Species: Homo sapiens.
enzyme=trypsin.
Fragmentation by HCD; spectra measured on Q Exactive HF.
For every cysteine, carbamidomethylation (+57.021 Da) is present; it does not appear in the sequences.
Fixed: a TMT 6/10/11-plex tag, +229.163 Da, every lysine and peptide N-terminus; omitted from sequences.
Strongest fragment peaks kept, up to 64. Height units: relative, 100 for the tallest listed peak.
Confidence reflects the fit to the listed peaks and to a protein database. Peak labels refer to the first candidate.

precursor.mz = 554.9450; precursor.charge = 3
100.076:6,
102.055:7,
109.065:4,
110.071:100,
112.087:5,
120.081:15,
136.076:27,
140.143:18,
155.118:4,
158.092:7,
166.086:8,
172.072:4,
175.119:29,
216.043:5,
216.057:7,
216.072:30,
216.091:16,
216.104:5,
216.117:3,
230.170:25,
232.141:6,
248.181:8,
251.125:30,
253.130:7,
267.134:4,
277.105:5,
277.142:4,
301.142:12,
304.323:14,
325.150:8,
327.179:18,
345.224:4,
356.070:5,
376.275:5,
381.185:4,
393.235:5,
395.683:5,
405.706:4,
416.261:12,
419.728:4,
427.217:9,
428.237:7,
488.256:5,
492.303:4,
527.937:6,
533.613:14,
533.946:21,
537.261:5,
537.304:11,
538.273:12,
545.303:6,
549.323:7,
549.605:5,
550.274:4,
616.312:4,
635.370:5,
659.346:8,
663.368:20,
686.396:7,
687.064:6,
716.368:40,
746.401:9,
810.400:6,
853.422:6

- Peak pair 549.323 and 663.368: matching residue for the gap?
  That is a gap of 114.045, so it matches asparagine (N) (residue mass 114.043).

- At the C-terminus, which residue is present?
  R = arginine.

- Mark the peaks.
  175.119 y1 +R; 232.141 y2 +G; 345.224 y3 +L; 416.261 y4 +A; 545.303 y5 +E; 659.346 y6 +N; 716.368 y7 +G; 853.422 y8 +H; 427.217 y8++; 393.235 b1 +Y; 492.303 b2 +V; 549.323 b3 +G; 663.368 b4 +N; 810.400 b5 +M[Oxidation]; 158.092 y1-NH3; 746.401 b5-CH4SO; 635.370 a4; 533.613 prec-CH4SO+++; 172.072 int. GN; 102.055 E immonium; 110.071 H immonium; 112.087 R-NH3 immonium; 136.076 Y immonium; 230.170 tag ion; 533.946 prec-CH4SO+++ isotope

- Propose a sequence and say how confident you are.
  YVGNM[Oxidation]HGNEALGR
ID confidence: 99%

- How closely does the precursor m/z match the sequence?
  The theoretical m/z is 554.9455, which gives an error of -0.9 ppm.